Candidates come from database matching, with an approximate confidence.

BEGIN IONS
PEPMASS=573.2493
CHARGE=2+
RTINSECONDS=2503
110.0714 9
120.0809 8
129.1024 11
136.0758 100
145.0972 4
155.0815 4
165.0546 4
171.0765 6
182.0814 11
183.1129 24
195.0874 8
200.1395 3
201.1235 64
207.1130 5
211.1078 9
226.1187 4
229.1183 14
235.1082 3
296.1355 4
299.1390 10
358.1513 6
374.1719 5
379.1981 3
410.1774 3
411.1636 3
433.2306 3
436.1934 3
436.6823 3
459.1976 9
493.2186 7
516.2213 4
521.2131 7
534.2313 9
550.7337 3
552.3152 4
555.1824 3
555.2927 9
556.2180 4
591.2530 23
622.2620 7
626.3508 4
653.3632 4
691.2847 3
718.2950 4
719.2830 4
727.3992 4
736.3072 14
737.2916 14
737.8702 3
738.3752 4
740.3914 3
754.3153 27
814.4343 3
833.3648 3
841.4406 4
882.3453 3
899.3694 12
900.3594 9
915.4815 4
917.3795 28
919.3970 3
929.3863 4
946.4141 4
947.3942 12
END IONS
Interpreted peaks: 110.07 H immonium | 136.08 Y immonium | 182.08 y1 | 195.09 internal GH | 201.12 a2 | 211.11 b2-H2O | 229.12 b2 | 296.14 internal GHT | 358.15 internal YGH | 374.17 b3-H2O | 410.18 internal GHTN | 459.20 y7^2 | 516.22 y4-H2O | 521.21 internal YYGH | 534.23 y4 | 591.25 y5 | 736.31 y6-H2O | 737.29 y6-NH3 | 754.32 y6 | 899.37 y7-H2O | 900.36 y7-NH3 | 917.38 y7 | 946.41 b8-H2O | 947.39 b8-NH3
Proposed sequence: EVYYGHTNY
Confidence: 99%
Molecular formula: C53H68N12O17
Cleavages seen: 5 of 8
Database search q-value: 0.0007
Observed mass: 1144.484 Da
Order not shown by the fragments: E1-V2, H6-N8

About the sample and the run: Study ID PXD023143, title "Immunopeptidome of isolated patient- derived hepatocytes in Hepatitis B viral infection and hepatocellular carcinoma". Taxon: Homo sapiens. Conditions of this sample: extract: HLA-I bound peptides (immunoprecipitation). Take into account that no protease digestion was applied to these peptides. Which instrument and fragmentation? Orbitrap Fusion Lumos and HCD.